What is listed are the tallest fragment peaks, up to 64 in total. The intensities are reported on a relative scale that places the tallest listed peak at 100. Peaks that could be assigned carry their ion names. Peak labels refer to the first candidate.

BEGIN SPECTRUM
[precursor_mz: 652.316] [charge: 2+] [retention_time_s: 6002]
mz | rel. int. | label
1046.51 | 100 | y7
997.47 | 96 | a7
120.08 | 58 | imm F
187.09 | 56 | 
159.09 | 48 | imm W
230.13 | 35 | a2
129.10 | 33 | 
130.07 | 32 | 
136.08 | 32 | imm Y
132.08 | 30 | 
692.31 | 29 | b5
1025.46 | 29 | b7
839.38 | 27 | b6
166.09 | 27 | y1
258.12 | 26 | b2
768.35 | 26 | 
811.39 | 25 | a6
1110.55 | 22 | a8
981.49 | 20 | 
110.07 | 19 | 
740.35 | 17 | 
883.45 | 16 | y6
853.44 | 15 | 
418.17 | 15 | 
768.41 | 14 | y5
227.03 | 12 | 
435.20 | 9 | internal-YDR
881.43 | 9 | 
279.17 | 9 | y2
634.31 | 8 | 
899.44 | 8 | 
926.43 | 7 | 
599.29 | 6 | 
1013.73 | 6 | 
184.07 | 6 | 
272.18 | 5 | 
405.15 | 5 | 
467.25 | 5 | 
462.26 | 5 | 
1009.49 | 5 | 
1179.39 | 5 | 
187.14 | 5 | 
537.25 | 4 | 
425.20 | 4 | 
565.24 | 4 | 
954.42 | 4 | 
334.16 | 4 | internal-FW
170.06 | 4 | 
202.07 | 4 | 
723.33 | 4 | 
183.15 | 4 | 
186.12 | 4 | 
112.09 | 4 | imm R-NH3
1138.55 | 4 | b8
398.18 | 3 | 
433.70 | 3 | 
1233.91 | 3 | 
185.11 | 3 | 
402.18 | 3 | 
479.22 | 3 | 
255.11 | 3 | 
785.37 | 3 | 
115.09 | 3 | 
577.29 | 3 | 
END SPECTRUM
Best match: AWYDRFWLF [secure, 99%]
PTMs: none
Molecular formula: C68H82N14O13
Monoisotopic mass: 1302.6186 Da
Share of listed intensity explained: 59%
Cleavages seen: 7 of 8
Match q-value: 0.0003
Source protein: Membrane progestin receptor beta (PAQR8, Q8TEZ7)
Position in protein: 170-178
Organism: Homo sapiens
Observed mass: 1302.617 Da

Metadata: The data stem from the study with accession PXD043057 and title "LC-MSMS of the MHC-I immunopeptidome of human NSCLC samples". The specimen is from Homo sapiens. Conditions of this sample: material: lung tumor tissue; clinical group: non-small cell lung carcinoma; extract: MHC class I immunoprecipitation (W6/32), eluted peptides. These peptides were analyzed without prior protease digestion. The instrument was orbitrap.